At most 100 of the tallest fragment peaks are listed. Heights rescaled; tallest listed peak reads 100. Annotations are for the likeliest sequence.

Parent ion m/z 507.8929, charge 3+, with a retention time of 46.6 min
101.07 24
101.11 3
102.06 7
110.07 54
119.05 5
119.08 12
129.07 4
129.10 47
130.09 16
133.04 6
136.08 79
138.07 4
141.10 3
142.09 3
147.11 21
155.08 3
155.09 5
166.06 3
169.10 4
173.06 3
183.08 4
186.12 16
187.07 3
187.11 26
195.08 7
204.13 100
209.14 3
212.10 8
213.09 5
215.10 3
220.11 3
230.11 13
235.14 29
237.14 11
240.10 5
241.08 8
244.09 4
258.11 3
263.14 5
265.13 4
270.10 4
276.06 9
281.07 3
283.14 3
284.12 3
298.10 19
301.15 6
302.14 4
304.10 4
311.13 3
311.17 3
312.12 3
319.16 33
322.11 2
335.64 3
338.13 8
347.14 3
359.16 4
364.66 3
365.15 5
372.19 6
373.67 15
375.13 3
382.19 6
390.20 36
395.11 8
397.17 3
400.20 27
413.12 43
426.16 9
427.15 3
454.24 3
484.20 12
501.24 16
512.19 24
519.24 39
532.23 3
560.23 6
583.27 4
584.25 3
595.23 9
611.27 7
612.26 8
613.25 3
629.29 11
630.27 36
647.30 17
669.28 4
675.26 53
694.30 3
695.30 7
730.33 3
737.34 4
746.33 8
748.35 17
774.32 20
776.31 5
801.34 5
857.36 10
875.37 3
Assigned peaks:
101.07	immonium Q
101.11	immonium K
102.06	immonium E
110.07	immonium H
129.10	y1-18
130.09	y1-17
133.04	immonium C(cam)
136.08	immonium Y
147.11	y1
173.06	internal-DG
186.12	y2-18
187.07	internal-AD
187.11	y2-17
204.13	y2
209.14	internal-VH-28
212.10	internal-TQ-18
215.10	internal-DV
230.11	internal-TQ
235.14	a2
237.14	internal-VH
240.10	internal-QE-18
244.09	internal-ADG
258.11	internal-QE
263.14	b2
270.10	internal-HC[+57.0215]-28
276.06	internal-C[+57.0215]D
298.10	internal-HC[+57.0215]
301.15	y3-18
302.14	y3-17
319.16	y3
338.13	b5^2+
359.16	internal-TQE
372.19	y4-18
375.13	internal-C[+57.0215]DV
382.19	b3-18
390.20	y4
397.17	internal-VHC[+57.0215]
400.20	b3
413.12	internal-HC[+57.0215]D
512.19	internal-VHC[+57.0215]D
519.24	y5
532.23	a4
560.23	b4
629.29	y6-18
630.27	y11^2+
647.30	y6
675.26	b5
730.33	y7-18
746.33	a6
748.35	y7
774.32	b6
857.36	b7-18
875.37	b7
Interpretation: YVHC[+57.0215]DVTQEADGK
P(correct): 99%
Mods: carbamidomethylation on C4
Elemental formula: C63H96N18O24S
Theoretical neutral mass: 1520.6566 Da
Precursor mass error: +0.2 ppm
Backbone bonds with an ion: 11 of 12
Protein: KR domain protein (L490_1800, A0ABR4RD11)
Species: Bordetella bronchiseptica
Precursor neutral mass: 1520.657 Da

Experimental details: The material is from Bordetella bronchiseptica. Digestion protease: trypsin. Instrument of acquisition: Q Exactive.